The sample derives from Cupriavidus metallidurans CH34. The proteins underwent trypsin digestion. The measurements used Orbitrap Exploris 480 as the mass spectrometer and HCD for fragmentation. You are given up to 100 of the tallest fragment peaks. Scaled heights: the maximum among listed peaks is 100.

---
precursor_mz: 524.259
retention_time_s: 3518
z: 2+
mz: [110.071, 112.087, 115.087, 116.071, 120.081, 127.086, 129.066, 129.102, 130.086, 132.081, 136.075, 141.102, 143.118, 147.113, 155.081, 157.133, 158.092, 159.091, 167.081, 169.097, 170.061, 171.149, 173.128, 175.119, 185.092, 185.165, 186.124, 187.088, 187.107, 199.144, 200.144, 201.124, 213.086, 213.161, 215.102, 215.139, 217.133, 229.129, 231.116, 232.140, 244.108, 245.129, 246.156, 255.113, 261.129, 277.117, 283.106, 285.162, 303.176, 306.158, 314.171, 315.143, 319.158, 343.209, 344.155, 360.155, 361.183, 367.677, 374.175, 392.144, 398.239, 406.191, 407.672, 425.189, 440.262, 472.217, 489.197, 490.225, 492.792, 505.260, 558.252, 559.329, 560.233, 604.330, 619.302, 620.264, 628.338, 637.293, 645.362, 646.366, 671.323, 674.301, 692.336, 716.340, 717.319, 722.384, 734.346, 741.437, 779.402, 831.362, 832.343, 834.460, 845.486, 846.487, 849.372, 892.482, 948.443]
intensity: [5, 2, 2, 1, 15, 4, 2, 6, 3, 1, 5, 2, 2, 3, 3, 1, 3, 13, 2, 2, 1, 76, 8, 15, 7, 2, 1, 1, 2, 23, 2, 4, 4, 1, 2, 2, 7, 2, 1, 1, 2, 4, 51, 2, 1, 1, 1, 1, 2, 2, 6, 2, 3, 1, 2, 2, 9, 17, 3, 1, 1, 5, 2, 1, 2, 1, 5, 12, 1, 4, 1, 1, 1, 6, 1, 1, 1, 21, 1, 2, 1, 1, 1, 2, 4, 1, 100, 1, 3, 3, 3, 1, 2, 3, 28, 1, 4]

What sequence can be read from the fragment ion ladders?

Precursor record: m/z 524.259 | charge 2+ | neutral mass 1046.503 Da.

For the y series, read from the C-terminus and start from water plus a proton (19.018):
y1 175.119: +156.101 = R
y2 246.156: +71.037 = A
y3 361.183: +115.027 = D
y4 490.225: +129.042 = E
y5 637.293: +147.068 = F
y6 734.346: +97.053 = P
y7 849.372: +115.026 = D
y8 948.443: +99.071 = V
From the final y ion to the full peptide (MH+): 99.07 = V

For the b series, read from the N-terminus and start from a proton (1.007):
b2 199.144: +198.137 = maybe V + V
b3 314.171: +115.027 = D

The peptide VVDPFEDAR is the match, with a theoretical mass of 1046.503 Da.

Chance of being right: 99%
Peak annotations: 175.119 (y1) | 246.156 (y2) | 361.183 (y3) | 490.225 (y4) | 637.293 (y5) | 734.346 (y6) | 367.677 (y6^2) | 849.372 (y7) | 425.189 (y7^2) | 948.443 (y8) | 199.144 (b2) | 314.171 (b3) | 158.092 (y1-NH3) | 229.129 (y2-NH3) | 344.155 (y3-NH3) | 472.217 (y4-H2O) | 620.264 (y5-NH3) | 716.340 (y6-H2O) | 717.319 (y6-NH3) | 831.362 (y7-H2O) | 832.343 (y7-NH3) | 171.149 (a2) | 185.092 (int DP-CO) | 187.107 (int VD-CO) | 213.086 (int DP) | 215.102 (int VD) | 217.133 (int PF-CO) | 245.129 (int PF) | 277.117 (int FE) | 360.155 (int DPF) | 392.144 (int FED) | 489.197 (int DPFE) | 560.233 (int PFEDA) | 112.087 (Imm-R-NH3) | 120.081 (Imm-F)
Further peaks fit a co-eluting peptide: AGWMVVSGDK (2+), giving 129.066 (b2) | 147.113 (y1) | 315.143 (b3) | 319.158 (y3) | 406.191 (y4) | 505.260 (y5) | 604.330 (y6)